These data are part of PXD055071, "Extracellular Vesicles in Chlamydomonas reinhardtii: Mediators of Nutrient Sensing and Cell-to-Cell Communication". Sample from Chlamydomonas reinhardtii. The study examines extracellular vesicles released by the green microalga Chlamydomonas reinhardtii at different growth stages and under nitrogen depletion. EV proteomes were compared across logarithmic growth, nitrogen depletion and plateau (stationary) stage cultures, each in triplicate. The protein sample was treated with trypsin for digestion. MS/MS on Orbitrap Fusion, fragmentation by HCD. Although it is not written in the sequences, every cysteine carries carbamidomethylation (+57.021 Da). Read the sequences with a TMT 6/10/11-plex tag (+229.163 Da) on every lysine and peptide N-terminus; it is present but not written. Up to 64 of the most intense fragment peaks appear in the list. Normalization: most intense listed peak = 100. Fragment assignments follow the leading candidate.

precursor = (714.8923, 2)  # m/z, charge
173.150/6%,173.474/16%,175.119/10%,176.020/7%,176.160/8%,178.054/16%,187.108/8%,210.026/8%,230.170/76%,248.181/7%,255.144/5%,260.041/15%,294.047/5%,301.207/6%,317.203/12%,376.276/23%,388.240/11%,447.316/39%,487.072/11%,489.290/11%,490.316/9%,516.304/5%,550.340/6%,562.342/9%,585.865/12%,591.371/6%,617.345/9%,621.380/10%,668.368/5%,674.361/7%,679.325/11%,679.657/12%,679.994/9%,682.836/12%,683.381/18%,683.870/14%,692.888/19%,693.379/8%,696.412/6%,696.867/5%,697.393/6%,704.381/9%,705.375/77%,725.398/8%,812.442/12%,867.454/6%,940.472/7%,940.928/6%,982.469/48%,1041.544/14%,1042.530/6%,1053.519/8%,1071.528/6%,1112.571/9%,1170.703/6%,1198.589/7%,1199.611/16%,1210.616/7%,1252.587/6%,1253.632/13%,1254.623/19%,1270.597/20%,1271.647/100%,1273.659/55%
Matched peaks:
| m/z | ion |
|---|---|
| 376.28 | y1 +K |
| 447.32 | y2 +A |
| 562.34 | y3 +D |
| 725.40 | y4 +Y |
| 812.44 | y5 +S |
| 1041.54 | y7 +TQ |
| 1112.57 | y8 +A |
| 317.20 | b1 +S |
| 388.24 | b2 +A |
| 489.29 | b3 +T |
| 617.35 | b4 +Q |
| 704.38 | b5 +S |
| 867.45 | b6 +Y |
| 982.47 | b7 +D |
| 1053.52 | b8 +A |
| 230.17 | whole tag |
Proposed peptide: SATQSYDAK - very high
Monoisotopic mass: 1427.7662 Da
Precursor error: +2.7 ppm
Matched intensity: 32%
Backbone bonds with an ion: 8 of 8
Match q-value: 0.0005
Protein: Uncharacterized protein (CHLRE_16g685400v5, A8ISA5)
Location: 326-334